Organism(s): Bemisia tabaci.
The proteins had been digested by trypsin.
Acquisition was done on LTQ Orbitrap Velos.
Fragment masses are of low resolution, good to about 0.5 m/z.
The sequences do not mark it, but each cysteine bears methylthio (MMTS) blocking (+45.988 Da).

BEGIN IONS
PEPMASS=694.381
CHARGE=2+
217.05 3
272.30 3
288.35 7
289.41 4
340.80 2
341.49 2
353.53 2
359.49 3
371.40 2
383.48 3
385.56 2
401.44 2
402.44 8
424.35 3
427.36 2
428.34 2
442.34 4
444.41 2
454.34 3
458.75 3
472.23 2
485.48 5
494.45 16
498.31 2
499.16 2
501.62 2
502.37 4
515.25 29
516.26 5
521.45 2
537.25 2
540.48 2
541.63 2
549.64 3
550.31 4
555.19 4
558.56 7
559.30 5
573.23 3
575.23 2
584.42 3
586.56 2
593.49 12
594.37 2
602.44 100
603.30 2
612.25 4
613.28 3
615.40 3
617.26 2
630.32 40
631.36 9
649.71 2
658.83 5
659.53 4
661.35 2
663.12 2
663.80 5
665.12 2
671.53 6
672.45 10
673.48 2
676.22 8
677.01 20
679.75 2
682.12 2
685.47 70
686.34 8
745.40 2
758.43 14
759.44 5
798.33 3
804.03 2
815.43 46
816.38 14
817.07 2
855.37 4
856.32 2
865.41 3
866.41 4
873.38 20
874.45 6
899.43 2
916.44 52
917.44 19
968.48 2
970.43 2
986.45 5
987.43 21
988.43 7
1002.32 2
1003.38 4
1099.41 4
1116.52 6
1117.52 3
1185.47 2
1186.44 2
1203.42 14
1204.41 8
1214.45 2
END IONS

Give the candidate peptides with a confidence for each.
{"AISEATGKDIINR": "confident"}

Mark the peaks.
602.44 = y11^2+; 685.47 = precursor-18^2+; 916.44 = y8; 815.43 = y7; 630.32 = y5; 515.25 = y4; 987.43 = y9; 873.38 = b9; 917.44 = y8 13C; 494.45 = y9^2+; 1203.42 = y11; 758.43 = y6; 816.38 = y7 13C; 593.49 = y11-18^2+; 631.36 = y5 13C; 1204.41 = y11 13C; 988.43 = y9 13C; 1116.52 = y10; 874.45 = b9 13C; 986.45 = b10; 516.26 = y4 13C; 658.83 = y12^2+; 759.44 = y6 13C; 555.19 = b6-18; 855.37 = b9-18; 573.23 = b6; 458.75 = y8^2+; 1117.52 = y10 13C; 472.23 = b5; 899.43 = y8-17; 968.48 = b10-18

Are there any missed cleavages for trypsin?
Missed after K8; count 1.

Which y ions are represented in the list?
y4, y5, y6, y7, y8, y9, y10, y11 and y12.

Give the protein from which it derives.
ATP-citrate synthase (BEMITA_LOCUS6533, A0A7S5LK56), residues 5 to 17.

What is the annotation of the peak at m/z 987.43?
Identity of m/z 987.43: y9 - the last 9 residues (ATGKDIINR), charge 1+.